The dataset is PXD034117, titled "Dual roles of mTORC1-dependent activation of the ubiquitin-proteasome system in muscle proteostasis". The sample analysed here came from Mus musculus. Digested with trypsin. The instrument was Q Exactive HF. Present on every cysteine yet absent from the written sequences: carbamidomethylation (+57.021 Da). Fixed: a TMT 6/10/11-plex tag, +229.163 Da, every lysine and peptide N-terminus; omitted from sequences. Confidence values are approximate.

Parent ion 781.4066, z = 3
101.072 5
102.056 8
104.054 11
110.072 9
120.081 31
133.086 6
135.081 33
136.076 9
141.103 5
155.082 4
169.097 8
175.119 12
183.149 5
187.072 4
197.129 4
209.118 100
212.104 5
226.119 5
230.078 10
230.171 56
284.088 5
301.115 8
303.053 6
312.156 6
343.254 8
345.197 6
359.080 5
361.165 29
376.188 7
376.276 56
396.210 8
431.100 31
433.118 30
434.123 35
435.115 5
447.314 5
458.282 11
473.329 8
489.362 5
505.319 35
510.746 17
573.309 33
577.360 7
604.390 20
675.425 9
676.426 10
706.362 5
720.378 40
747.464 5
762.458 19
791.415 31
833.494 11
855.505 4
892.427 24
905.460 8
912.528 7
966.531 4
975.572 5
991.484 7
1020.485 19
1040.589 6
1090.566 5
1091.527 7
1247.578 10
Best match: DLDFANDASSMLASAVEK
Confidence: 99%
Alternative assignments: none close
Modified residues: only the fixed ones
Calculated monoisotopic mass: 2341.1877 Da
Precursor mass error: +4.4 ppm
Bond coverage: 14 of 17
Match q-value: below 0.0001
Protein: Inositol 1,4,5-trisphosphate-gated calcium channel ITPR3 (Itpr3, P70227)
Position in protein: 441-458
Assigned peaks:
  102.056 imm(E)
  104.054 imm(M)
  120.081 imm(F)
  230.171 whole tag
  301.115 internal AND
  345.197 b1
  376.188 internal LDF
  376.276 y1
  458.282 b2
  505.319 y2
  573.309 b3
  604.390 y3
  675.425 y4
  720.378 b4
  762.458 y5
  791.415 b5
  833.494 y6
  905.460 b6
  1020.485 b7
  1091.527 b8
  1247.578 b10-H2O